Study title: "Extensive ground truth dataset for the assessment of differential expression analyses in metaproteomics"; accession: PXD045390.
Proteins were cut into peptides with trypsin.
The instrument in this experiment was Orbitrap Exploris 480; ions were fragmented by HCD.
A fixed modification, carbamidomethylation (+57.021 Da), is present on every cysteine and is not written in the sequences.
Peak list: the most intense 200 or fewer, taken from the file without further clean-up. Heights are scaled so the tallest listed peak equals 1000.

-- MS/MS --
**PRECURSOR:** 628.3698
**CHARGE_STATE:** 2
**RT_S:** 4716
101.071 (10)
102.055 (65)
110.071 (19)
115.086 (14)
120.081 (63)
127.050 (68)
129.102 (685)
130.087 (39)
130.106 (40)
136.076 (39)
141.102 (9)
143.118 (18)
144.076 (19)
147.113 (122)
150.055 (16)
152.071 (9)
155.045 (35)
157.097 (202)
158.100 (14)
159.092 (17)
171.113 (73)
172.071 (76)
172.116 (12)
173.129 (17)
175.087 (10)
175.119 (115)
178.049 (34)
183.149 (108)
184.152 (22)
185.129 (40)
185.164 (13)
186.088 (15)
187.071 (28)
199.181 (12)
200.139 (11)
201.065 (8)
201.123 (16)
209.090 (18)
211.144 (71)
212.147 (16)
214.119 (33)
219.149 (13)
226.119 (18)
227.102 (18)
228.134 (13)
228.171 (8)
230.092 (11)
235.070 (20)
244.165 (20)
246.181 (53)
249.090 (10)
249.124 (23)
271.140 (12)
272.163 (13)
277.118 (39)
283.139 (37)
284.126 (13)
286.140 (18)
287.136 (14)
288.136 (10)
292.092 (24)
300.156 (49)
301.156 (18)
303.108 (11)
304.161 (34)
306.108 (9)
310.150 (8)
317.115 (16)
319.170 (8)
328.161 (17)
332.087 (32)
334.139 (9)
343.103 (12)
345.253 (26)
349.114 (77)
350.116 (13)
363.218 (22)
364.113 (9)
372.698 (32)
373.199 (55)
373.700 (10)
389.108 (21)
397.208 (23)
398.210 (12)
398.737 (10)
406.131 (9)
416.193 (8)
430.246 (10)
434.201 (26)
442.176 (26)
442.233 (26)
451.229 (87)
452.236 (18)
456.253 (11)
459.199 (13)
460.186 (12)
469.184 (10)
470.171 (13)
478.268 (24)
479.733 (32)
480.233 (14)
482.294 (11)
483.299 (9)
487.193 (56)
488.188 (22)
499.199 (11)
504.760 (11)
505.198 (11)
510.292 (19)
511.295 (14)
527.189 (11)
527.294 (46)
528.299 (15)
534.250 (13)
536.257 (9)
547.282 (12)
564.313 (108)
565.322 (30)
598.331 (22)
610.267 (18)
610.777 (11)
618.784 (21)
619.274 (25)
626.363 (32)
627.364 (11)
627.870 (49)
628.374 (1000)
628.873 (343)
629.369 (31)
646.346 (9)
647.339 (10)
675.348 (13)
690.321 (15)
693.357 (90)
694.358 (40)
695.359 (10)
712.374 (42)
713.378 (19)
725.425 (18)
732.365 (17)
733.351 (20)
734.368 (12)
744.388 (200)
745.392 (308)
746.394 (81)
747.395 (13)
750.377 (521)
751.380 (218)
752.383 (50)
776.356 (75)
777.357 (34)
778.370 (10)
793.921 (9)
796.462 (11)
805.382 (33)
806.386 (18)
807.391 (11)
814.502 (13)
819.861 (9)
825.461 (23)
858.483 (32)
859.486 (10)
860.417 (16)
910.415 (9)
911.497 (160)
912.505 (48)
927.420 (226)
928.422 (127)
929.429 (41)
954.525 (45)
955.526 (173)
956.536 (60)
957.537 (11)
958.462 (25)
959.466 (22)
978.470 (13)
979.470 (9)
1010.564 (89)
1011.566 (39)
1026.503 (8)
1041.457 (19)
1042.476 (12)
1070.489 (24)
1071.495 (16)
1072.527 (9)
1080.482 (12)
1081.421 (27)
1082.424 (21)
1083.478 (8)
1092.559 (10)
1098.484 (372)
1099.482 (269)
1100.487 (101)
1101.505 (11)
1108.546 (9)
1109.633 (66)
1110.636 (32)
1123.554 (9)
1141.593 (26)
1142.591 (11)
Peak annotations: 147.11 y1 +K, 246.18 y2 +V, 345.25 y3 +V, 814.50 y8, 626.36 b6, 725.43 b7 +V, 363.22 b7 2+, 796.46 b8 +A, 398.74 b8 2+, 911.50 b9 +D, 456.25 b9 2+, 1010.56 b10 +V, 1109.63 b11 +V, 129.10 y1-H2O, 130.09 y1-NH3, 228.17 y2-H2O, 628.37 parent 2+, 130.11 y1-H2O M+1, 627.36 b6 M+1, 628.87 parent 2+ M+1, 912.51 b9 M+1, 1011.57 b10 M+1, 1110.64 b11 M+1
Assignment: RGIDLAVADVVK
Estimated probability: 0.60
Could also be: RGIDLAVDAVVK 0.30
Measured neutral mass: 1254.725 Da
Apparently also in the isolation window: LGEPIPLETER, 2+, precursor 627.34. Ions: 171.11 b2, 175.12 y1, 300.16 b3, 304.16 y2, 397.21 b4, 510.29 b5, 534.25 y4, 647.34 y5, 744.39 y6, 954.53 y8